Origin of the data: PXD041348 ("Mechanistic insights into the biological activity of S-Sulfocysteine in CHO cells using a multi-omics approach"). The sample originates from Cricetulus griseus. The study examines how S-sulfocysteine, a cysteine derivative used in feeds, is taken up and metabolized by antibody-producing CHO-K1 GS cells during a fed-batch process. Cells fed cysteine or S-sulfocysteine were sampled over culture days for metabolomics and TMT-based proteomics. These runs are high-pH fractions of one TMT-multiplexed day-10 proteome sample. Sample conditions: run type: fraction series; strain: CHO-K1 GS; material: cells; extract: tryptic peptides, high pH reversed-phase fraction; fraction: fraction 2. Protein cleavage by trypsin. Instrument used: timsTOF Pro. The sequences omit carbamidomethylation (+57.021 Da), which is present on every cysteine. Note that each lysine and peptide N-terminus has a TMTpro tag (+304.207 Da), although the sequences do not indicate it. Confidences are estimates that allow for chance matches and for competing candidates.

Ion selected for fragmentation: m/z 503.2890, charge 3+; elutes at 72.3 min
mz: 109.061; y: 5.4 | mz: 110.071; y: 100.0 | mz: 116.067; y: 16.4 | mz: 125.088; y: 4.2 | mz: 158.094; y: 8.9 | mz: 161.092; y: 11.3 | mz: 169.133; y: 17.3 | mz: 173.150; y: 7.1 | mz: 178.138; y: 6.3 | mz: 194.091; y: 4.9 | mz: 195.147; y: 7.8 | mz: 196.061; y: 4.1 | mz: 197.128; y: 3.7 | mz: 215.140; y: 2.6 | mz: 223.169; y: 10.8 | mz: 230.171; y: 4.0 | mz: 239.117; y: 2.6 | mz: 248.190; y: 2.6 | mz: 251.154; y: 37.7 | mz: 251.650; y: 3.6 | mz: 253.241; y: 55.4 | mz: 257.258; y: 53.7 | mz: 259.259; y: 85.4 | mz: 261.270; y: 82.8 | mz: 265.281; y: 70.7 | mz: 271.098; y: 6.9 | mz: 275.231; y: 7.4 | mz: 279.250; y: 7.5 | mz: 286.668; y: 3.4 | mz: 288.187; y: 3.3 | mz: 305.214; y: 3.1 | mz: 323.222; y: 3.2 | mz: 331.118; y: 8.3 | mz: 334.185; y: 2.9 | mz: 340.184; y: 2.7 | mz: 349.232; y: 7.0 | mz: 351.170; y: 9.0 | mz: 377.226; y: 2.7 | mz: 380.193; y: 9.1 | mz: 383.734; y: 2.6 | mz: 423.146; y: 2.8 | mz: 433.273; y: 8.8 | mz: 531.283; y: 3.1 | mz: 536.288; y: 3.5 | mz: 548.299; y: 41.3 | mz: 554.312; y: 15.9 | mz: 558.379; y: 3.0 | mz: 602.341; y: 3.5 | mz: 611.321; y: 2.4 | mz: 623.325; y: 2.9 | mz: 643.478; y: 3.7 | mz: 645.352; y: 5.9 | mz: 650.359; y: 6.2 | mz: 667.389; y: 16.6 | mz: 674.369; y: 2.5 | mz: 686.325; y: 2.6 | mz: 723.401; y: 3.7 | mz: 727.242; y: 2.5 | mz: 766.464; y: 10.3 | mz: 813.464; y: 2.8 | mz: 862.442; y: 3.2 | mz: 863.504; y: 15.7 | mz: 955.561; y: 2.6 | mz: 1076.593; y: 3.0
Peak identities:
y4+ 554.31
y5+ +I 667.39
y6+ +V 766.46
y6++ 383.73
y7+ +P 863.50
b1+ +Q 433.27
b2+ +D 548.30
b3+ +P 645.35
y1-NH3+ 158.09
y4-H2O+ 536.29
y5-NH3+ 650.36
b2-NH3+ 531.28
IHE internal 380.19
immonium H 110.07
intact tag 305.21
Candidate: QDPPVIHELR
How sure: secure, 99%
Elemental formula: C61[13C]7H111N17[15N]2O19 | Error: -1.8 ppm | Matched intensity: 29% | Bond coverage: 6 of 9 | Measured neutral mass: 1506.845 Da